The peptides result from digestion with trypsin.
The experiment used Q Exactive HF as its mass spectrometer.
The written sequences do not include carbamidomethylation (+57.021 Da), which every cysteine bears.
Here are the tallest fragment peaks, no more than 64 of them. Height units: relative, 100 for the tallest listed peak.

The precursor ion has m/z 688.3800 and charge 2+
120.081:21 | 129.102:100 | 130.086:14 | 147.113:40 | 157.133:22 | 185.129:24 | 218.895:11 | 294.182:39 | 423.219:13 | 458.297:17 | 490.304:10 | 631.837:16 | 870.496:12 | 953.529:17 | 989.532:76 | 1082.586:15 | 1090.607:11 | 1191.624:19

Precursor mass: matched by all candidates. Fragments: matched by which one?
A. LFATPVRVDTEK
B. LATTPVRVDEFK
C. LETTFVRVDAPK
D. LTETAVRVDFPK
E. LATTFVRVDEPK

The answer is LATTPVRVDEFK, option B. In terms of matched b and y ions, the counts are 2 for A, 10 for B, 2 for C, 3 for D and 6 for E.

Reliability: 0.99
Marked peaks:
* 120.081 = imm. F
* 129.102 = y(1)-H2O
* 130.086 = y(1)-NH3
* 147.113 = y(1)
* 157.133 = a(2)
* 185.129 = b(2)
* 294.182 = y(2)
* 423.219 = y(3)
* 631.837 = y(11)++
* 953.529 = b(9)
* 989.532 = y(8)
* 1082.586 = b(10)
* 1090.607 = y(9)
* 1191.624 = y(10)